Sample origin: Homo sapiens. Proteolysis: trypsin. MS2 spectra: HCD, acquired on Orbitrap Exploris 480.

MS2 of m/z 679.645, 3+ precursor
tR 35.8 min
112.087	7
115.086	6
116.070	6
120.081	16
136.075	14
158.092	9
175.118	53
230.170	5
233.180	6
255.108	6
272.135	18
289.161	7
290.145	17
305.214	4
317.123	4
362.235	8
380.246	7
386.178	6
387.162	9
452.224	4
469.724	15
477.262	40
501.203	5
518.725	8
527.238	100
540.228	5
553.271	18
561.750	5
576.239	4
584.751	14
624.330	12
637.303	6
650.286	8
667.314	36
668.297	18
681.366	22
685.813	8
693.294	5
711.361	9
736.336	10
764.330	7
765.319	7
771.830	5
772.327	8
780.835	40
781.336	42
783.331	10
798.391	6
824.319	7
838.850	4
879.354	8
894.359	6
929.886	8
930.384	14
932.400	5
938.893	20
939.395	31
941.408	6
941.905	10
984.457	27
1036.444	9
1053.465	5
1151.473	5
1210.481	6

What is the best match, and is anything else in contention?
{"(+304.21)-GDFSSAN(+0.98)N(+0.98)RDNTYNR": "95%", "(+304.21)-GDFSSAN(+0.98)NRDN(+0.98)TYNR": "5%"}
The site of the modification is ambiguous.

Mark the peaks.
- 527.238: y8²⁺
- 175.118: y1
- 781.336: y13²⁺+i
- 477.262: b2
- 780.835: y13²⁺
- 667.314: y5
- 984.457: b7
- 553.271: y4
- 272.135: y2-NH3
- 120.081: imm F
- 469.724: y7²⁺
- 584.751: y9²⁺
- 136.075: imm Y
- 624.330: b3
- 387.162: internal N(+0.98)N(+0.98)R
- 711.361: b4
- 1036.444: y8-NH3
- 158.092: y1-NH3
- 685.813: b10²⁺
- 772.327: y13-NH3²⁺
- 650.286: y5-NH3
- 362.235: b1
- 518.725: y8-NH3²⁺
- 112.087: imm R-NH3
- 765.319: y6-NH3
- 764.330: y6-H2O
- 289.161: y2
- 386.178: internal RDN
- 798.391: b5
- 1151.473: y9-NH3
- 771.830: y13-H2O²⁺
- 501.203: internal N(+0.98)RDN
- 1053.465: y8
- 452.224: y3
- 305.214: whole tag
- 576.239: y9-NH3²⁺

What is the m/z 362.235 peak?
Identity of m/z 362.235: b1 - the first residue (G), charge 1+.

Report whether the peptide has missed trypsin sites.
1, after R9.

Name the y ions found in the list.
y1, y2, y3, y4, y5, y7, y8, y9 and y13.

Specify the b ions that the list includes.
b1, b2, b3, b4, b5, b7 and b10.